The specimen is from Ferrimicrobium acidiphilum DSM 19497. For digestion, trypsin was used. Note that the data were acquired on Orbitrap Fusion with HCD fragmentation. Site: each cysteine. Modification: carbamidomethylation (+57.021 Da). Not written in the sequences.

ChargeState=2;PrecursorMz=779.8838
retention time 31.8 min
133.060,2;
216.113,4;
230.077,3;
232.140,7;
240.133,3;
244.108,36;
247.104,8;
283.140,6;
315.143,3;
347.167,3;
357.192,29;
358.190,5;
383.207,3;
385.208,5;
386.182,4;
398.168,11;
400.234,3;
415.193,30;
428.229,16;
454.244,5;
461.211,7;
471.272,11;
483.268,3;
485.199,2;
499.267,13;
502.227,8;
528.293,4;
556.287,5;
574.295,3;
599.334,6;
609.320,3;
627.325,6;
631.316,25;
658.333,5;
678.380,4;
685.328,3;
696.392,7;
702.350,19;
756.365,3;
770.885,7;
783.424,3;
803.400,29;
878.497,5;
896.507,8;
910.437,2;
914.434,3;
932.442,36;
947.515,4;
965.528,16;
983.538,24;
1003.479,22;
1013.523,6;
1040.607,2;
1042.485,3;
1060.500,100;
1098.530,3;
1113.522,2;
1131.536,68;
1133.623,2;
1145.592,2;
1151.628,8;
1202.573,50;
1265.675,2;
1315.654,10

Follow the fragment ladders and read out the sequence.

Precursor at m/z 779.8838 and 2+, hence neutral mass 1557.753 Da.

y ladder as read from the C-terminus, with water plus a proton (19.018) as the base:
y2 232.140: +213.122 = tentatively G + R, or N + V, order unknown
y3 347.167: +115.027 = D
y4 461.211: +114.044 = N
y5 574.295: +113.084 = L/I
y6 631.316: +57.021 = G
y7 702.350: +71.034 = A
y8 803.400: +101.050 = T
y9 932.442: +129.042 = E
y10 1003.479: +71.037 = A
y11 1060.500: +57.021 = G
y12 1131.536: +71.036 = A
y13 1202.573: +71.037 = A
y14 1315.654: +113.081 = L/I
From the last y ion to the whole peptide (MH+): 243.11 = tentatively D + K, or G + W, order unknown

The b ions, taken from the N-terminus, build up from a proton (1.007):
b2 244.108: +243.101 = tentatively D + Q, or E + N, or G + W, order unknown
b3 357.192: +113.084 = L/I
b4 428.229: +71.037 = A
b5 499.267: +71.038 = A
b6 556.287: +57.020 = G
b7 627.325: +71.038 = A
b8 756.365: +129.040 = E

Result: <243.101>LAAGAETAGLND<213.122>, incomplete where a mass is shown. Leu and Ile weigh the same, so both are written L.

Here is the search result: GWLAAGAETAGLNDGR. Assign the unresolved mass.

Gap 243.101 -> GW (243.101)
Gap 213.122 -> GR (213.123)
Peptide mass: 1557.754 Da (calculated).

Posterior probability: 0.99
Annotation:
m/z 216.113: a2
m/z 230.077: internal ND
m/z 232.140: y2
m/z 244.108: b2
m/z 347.167: y3
m/z 357.192: b3
m/z 400.234: a4
m/z 428.229: b4
m/z 461.211: y4
m/z 471.272: a5
m/z 499.267: b5
m/z 528.293: a6
m/z 556.287: b6
m/z 574.295: y5
m/z 627.325: b7
m/z 631.316: y6
m/z 658.333: y14²⁺
m/z 685.328: y7-NH3
m/z 702.350: y7
m/z 756.365: b8
m/z 770.885: p-H2O²⁺
m/z 803.400: y8
m/z 910.437: b10-H2O
m/z 914.434: y9-H2O
m/z 932.442: y9
m/z 1003.479: y10
m/z 1042.485: y11-H2O
m/z 1060.500: y11
m/z 1113.522: y12-H2O
m/z 1131.536: y12
m/z 1202.573: y13
m/z 1315.654: y14